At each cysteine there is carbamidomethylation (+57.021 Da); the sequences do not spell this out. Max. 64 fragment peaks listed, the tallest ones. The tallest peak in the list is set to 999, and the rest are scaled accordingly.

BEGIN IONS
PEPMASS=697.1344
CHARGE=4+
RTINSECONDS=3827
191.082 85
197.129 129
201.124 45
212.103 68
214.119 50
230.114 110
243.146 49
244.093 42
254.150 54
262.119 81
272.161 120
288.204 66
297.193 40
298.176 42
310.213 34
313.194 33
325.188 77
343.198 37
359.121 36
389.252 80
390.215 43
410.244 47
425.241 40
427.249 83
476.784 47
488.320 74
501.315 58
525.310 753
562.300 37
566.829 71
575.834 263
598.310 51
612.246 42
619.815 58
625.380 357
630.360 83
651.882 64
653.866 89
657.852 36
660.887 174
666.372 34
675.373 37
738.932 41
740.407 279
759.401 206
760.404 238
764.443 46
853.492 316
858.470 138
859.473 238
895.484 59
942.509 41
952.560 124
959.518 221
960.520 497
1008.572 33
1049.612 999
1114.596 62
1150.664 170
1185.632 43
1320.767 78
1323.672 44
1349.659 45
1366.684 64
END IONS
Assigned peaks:
ion	m/z
y2+ +IR	288.204
y3+ +T	389.252
y4+ +V	488.320
y5+ +H	625.380
y5++	313.194
y6+ +D	740.407
y7+ +I	853.492
y7++	427.249
y8+ +V	952.560
y8++	476.784
y9+ +P	1049.612
y9++	525.310
y10+ +T	1150.664
y10++	575.834
y12+ +GL	1320.767
y12++	660.887
y14++ +GV	738.932
b3+ +AAS	230.114
b4+ +L	343.198
b7+ +LK(+43.01)H	764.443
b8+ +M	895.484
b9+ +L	1008.572
b10++ +D	562.300
b11++ +D	619.815
b13+ +AG	1366.684
y10-H2O++	566.829
y12-H2O++	651.882
b3-H2O+	212.103
b4-H2O+	325.188
b13-NH3+	1349.659
int PV	197.129
int SL	201.124
int GVG	214.119
int DAG	244.093
int ASL-H2O	254.150
int ASL	272.161
int TPV	298.176
int PVI	310.213
int DDAG	359.121
int PVID	425.241
Rank 1: AASLLK(+43.01)HMLDDAGVGLTPVIDHVTIR (90%)
Mods: carbamylation on K6
Elemental formula: C122H205N35O37S
Precursor mass error: +4.6 ppm
Explained intensity: 68%
Source protein: 2-oxoadipate dioxygenase/decarboxylase (NITINOP_2691, A0A0S4KV38)
Position in protein: 24-49
Organism: Candidatus Nitrospira

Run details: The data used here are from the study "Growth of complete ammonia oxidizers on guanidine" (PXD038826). The analysed material came from Candidatus Nitrospira inopinata. Proteolytic enzyme: trypsin. Data were collected with HCD fragmentation on Q Exactive HF.